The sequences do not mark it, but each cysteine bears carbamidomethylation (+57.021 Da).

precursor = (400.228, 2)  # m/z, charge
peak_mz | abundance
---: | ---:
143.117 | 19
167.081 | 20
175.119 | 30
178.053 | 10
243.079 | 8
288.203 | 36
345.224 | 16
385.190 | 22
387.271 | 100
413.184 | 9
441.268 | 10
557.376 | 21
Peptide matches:
- [-17.0265]-QMIGVIR: 0.98
Modified residues: cyclisation to pyroglutamate on the N-terminus
Explained intensity: 75%
Precursor neutral mass: 798.441 Da
Residues the ladder does not order: Q1-M2, I3-G4
Annotation: 175.119 is y1, 243.079 is b2, 288.203 is y2, 385.190 is a4, 387.271 is y3, 413.184 is b4, 557.376 is y5

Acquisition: Cleavage enzyme: trypsin. The mass spectrometer was Orbitrap Astral.